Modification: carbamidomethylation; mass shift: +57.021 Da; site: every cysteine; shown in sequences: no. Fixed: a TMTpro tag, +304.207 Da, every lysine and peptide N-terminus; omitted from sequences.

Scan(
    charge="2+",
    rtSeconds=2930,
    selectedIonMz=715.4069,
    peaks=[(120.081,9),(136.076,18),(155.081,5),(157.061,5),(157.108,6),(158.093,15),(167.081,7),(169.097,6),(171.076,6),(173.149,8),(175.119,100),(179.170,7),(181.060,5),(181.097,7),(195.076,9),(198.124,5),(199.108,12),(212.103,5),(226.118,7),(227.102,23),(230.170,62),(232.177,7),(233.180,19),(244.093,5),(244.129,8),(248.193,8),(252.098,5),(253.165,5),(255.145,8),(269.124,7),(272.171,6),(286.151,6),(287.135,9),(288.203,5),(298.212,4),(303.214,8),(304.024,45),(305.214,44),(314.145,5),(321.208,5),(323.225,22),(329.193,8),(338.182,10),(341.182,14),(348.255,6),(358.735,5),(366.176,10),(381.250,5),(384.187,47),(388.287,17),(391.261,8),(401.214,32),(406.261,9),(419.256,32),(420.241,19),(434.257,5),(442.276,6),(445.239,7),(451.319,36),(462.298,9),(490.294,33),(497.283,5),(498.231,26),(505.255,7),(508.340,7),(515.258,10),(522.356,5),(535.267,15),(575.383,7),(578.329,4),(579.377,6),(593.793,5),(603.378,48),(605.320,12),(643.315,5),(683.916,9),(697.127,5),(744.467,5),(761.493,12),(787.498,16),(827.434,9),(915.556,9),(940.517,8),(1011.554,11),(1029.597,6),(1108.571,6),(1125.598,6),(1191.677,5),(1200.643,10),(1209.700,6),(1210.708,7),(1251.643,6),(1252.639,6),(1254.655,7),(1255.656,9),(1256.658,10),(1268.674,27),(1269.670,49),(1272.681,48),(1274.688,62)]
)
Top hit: NALLAQNPER, probability 0.99
Formula: C55[13C]7H105N17[15N]2O19; Calculated mass: 1428.8010 Da; Matched intensity: 36%
Peak annotations: y1-H2O = 157.108 | y1-NH3 = 158.093 | y1 = 175.119 | y2-H2O = 286.151 | y2-NH3 = 287.135 | ALL internal = 298.212 | intact tag = 305.214 | AQN internal = 314.145 | y3-NH3 = 384.187 | a1 = 391.261 | y3 = 401.214 | b1 = 419.256 | a2 = 462.298 | b2 = 490.294 | y4-NH3 = 498.231 | y4 = 515.258 | a3 = 575.383 | b3 = 603.378 | y5 = 643.315 | b5 = 787.498 | y7 = 827.434 | b6 = 915.556 | y8 = 940.517 | y9 = 1011.554 | b7 = 1029.597

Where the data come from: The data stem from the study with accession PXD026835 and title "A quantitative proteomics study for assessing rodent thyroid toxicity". The sample was prepared from Rattus norvegicus. Protease used: trypsin. MS2 spectra: HCD, acquired on Q Exactive HF.